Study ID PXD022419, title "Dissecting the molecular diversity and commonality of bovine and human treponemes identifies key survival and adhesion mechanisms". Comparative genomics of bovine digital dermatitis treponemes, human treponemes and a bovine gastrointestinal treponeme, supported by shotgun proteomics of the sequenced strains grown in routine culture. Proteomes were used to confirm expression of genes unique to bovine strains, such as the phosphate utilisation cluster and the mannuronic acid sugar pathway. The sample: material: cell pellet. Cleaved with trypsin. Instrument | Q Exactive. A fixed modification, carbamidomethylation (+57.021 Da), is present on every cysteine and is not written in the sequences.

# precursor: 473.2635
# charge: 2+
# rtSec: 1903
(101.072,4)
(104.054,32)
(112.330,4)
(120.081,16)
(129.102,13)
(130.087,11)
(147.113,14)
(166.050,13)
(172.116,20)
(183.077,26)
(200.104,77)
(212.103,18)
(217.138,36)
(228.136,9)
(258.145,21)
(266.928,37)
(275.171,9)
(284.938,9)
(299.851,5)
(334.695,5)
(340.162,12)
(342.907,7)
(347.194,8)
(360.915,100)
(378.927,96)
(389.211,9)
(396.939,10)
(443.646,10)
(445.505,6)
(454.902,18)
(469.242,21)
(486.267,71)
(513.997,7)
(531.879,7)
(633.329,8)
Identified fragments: 147.11 (y1 +K), 275.17 (y2 +Q), 389.21 (y3 +N), 486.27 (y4 +P), 633.33 (y5 +F), 200.10 (b2 +AQ), 129.10 (y1-H2O), 130.09 (y1-NH3), 258.15 (y2-NH3), 469.24 (y4-NH3), 183.08 (b2-NH3), 340.16 (PNQ internal), 101.07 (imm(Q)), 120.08 (imm(F))
Rank 1: AQLFPNQK (firm, 99%)
Elemental formula: C43H68N12O12; Theoretical neutral mass: 944.5080 Da; Precursor error: +4.7 ppm; Share of listed intensity explained: 41%; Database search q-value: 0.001; Measured neutral mass: 944.512 Da